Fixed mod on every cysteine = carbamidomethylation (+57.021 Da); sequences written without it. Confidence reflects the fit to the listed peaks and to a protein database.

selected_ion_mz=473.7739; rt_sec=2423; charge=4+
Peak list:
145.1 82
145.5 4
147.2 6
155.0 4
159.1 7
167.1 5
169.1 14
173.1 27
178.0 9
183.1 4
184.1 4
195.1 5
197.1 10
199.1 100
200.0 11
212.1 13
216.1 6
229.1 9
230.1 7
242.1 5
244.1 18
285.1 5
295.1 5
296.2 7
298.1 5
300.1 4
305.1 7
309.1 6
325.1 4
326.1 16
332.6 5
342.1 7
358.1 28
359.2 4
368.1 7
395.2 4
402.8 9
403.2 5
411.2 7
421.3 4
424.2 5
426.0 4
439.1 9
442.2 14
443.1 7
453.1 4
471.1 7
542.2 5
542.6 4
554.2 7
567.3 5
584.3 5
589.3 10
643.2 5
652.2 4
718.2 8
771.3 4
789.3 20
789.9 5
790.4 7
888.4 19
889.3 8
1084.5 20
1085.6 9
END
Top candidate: LKPNNLKPVVAEFHGTK - 99%
PTMs: none | Elemental formula: C87H142N24O23 | Intensity explained: 21% | Bond coverage: 10 of 16 | Measured neutral mass: 1891.066 Da | Peptide ends: one end was not made by the enzyme
Assignments: y1+ (147.2) | y3+ (305.1) | y4+ (442.2) | y5+ (589.3) | y5++ (295.1) | y6+ (718.2) | y7+ (789.3) | y7++ (395.2) | y8+ (888.4) | y10+ (1084.5) | b2+ (242.1) | b5+ (567.3) | y4-H2O+ (424.2) | y8+ isotope (889.3) | y10+ isotope (1085.6)

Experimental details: The protein sample was treated with trypsin for digestion. Fragmentation technique: HCD. Fragments were measured at unit resolution, so match them within 0.5 m/z.